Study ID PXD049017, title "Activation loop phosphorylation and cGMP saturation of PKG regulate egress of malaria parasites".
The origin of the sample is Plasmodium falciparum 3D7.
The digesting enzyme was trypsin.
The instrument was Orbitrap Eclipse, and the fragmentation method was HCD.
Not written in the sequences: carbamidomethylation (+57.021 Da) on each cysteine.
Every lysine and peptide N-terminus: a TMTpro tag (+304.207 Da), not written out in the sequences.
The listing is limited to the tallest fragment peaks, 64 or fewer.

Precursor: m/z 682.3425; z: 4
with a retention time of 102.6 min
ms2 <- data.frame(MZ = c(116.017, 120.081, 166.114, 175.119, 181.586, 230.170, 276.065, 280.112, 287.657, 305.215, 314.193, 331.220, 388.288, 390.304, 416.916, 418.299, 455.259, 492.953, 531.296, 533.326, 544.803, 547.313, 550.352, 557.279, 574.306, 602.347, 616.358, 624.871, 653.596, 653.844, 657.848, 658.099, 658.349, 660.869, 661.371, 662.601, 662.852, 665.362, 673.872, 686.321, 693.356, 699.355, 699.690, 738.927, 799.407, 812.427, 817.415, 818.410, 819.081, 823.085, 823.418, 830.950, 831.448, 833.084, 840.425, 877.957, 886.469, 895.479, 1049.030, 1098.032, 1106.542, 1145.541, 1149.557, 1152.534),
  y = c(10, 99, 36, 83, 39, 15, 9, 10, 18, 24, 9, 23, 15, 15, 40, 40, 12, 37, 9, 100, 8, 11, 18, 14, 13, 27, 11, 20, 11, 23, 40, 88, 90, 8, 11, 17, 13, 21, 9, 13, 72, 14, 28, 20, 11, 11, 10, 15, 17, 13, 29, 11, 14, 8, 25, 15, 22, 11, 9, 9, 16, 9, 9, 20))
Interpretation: IDCFQS[+79.9663]DIDKLENERR 99%
Modified residues: phosphorylation on S6
Molecular formula: C100[13C]14H187N28[15N]4O40PS
Calculated mass: 2725.3392 Da
Error: +0.6 ppm
Share of listed intensity explained: 69%
Bond coverage: 11 of 15
From protein: Nuclear segregation protein (PF3D7_0617200, C6KT13)
Peak annotations: 175.119 y1; 331.220 y2; 166.114 y2²⁺; 574.306 y4; 287.657 y4²⁺; 624.871 y7²⁺; 416.916 y7³⁺; 455.259 y8³⁺; 738.927 y9²⁺; 492.953 y9³⁺; 531.296 y10³⁺; 418.299 b1; 533.326 b2; 693.356 b3; 840.425 b4; 314.193 y2-NH3; 557.279 y4-NH3; 686.321 y5-NH3; 799.407 y6-NH3; 616.358 y7-NH3²⁺; 673.872 y8-NH3²⁺; 830.950 y11-H3PO4²⁺; 1152.534 b7-H3PO4; 390.304 a1; 665.362 a3; 812.427 a4; 657.848 p-H3PO4⁴⁺; 276.065 DC internal; 120.081 imm F; 305.215 cleaved tag; 658.099 p-H3PO4⁴⁺+i; 658.349 p-H3PO4⁴⁺+2i; 831.448 y11-H3PO4²⁺+i